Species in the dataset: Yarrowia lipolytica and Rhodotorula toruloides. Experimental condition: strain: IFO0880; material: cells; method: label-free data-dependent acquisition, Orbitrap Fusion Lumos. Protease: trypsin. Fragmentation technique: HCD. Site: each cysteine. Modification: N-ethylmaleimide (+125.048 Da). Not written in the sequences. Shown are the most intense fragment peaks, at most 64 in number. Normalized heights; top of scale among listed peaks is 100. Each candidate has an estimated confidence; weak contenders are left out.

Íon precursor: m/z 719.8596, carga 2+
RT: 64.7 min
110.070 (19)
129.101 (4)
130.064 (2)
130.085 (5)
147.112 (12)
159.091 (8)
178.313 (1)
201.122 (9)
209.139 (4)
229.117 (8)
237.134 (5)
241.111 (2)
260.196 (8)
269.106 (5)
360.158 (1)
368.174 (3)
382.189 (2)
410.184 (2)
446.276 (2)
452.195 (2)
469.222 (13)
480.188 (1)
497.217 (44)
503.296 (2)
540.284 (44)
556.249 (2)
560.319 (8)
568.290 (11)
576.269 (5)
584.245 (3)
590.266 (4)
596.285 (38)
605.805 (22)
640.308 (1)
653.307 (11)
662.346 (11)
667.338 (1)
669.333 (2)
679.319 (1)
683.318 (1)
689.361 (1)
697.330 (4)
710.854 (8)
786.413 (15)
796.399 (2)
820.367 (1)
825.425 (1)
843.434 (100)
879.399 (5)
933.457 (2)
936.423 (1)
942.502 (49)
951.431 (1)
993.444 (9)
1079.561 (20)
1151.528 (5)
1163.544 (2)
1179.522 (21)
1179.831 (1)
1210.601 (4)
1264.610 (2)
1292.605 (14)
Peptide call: DLMHVGPEGGWIK
Probability: 99%
Calculated monoisotopic mass: 1437.7075 Da | Intensity explained: 94% | Bonds covered: 12 of 12 | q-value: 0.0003 | Source protein: ornithine aminotransferase (FGENESH: predicted gene_6.511, A0A0K3CFI5) | Location: 377-389 | Taxon: Rhodotorula toruloides | Observed mass: 1437.705 Da | Order taken from the database: none
Peak annotations: 110.070 is imm. H, 129.101 is y1-18, 130.085 is y1-17, 147.112 is y1, 159.091 is imm. W, 201.122 is a2, 209.139 is internal-HV-28, 229.117 is b2, 237.134 is internal-HV, 241.111 is internal-MH-28, 260.196 is y2, 269.106 is internal-MH, 360.158 is b3, 368.174 is internal-MHV, 382.189 is internal-LMH, 446.276 is y3, 469.222 is a4, 497.217 is b4, 503.296 is y4, 540.284 is y10^2, 560.319 is y5, 568.290 is a5, 590.266 is b11^2, 596.285 is b5, 605.805 is y11^2, 640.308 is internal-PEGGWI, 653.307 is b6, 662.346 is y12^2, 689.361 is y6, 710.854 is precursor-18^2, 786.413 is y7, 825.425 is y8-18, 843.434 is y8, 879.399 is b8, 936.423 is b9, 942.502 is y9, 993.444 is b10, 1079.561 is y10, 1151.528 is a11, 1179.522 is b11, 1210.601 is y11, 1264.610 is a12, 1292.605 is b12